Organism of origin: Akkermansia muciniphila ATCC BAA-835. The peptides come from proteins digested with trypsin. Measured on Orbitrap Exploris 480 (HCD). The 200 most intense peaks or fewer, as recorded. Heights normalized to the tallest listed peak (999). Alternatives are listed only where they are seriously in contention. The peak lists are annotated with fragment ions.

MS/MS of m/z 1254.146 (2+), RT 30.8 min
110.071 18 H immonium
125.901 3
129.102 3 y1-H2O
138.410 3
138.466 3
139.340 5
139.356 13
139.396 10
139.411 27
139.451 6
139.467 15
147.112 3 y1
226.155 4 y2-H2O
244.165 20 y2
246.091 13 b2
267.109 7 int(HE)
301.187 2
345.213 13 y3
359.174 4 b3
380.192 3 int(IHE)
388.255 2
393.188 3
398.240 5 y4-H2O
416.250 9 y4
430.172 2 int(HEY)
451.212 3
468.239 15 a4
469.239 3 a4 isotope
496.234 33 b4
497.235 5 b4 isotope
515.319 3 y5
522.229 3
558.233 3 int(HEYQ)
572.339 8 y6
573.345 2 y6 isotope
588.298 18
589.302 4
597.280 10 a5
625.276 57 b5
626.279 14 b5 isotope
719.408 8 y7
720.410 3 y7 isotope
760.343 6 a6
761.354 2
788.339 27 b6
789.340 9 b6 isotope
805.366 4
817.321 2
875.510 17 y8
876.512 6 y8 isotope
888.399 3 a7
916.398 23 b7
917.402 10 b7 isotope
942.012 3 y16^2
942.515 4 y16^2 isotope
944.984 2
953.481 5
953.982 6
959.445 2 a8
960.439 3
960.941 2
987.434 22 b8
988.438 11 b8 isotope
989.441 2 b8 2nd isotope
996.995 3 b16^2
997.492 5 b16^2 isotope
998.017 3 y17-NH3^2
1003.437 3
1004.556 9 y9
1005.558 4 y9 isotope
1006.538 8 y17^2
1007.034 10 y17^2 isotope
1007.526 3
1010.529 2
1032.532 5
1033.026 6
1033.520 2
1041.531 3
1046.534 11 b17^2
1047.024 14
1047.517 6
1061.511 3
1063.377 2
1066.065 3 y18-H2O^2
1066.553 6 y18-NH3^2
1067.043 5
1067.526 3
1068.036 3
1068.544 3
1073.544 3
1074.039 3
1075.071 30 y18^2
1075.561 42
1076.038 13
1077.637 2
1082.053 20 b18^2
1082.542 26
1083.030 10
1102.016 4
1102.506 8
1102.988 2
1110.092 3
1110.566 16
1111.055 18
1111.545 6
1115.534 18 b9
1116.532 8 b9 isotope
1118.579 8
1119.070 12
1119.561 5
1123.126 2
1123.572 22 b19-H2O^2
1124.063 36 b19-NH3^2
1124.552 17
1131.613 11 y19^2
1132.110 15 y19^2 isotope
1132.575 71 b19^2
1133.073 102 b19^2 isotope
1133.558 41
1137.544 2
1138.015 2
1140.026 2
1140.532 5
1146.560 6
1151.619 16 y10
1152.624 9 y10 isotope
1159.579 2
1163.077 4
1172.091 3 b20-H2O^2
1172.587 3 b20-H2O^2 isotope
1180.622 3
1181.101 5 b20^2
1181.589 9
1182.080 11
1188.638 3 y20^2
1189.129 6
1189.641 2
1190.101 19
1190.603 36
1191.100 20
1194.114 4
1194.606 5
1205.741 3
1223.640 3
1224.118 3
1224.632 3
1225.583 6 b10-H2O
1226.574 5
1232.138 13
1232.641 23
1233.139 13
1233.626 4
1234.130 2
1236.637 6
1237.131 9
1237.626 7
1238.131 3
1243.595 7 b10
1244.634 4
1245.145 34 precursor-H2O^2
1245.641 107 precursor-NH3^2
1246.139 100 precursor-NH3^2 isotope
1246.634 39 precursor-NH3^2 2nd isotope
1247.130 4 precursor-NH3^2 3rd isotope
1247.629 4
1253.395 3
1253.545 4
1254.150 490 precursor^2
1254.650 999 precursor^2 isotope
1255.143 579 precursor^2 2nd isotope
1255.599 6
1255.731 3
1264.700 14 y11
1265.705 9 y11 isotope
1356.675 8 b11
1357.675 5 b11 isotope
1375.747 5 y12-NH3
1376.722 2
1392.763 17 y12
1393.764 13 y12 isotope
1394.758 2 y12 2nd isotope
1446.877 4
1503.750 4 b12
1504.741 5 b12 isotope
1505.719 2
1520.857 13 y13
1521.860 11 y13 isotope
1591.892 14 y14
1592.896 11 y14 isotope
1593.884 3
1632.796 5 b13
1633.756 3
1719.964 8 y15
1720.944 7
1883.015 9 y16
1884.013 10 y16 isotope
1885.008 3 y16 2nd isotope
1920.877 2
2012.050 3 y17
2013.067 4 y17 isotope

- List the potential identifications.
  MNIHEYQAKQLFERFGVATPK
Estimated probability: 0.99
Close rivals: none

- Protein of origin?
  Succinate--CoA ligase [ADP-forming] subunit beta (sucC, B2UMH5), residues 1 to 21.

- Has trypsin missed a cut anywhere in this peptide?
  The count is 2, after K9 and R14.

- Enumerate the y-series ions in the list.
  y1, y2, y3, y4, y5, y6, y7, y8, y9, y10, y11, y12, y13, y14, y15, y16, y17, y18, y19 and y20.

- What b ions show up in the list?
  b2, b3, b4, b5, b6, b7, b8, b9, b10, b11, b12, b13, b16, b17, b18, b19 and b20.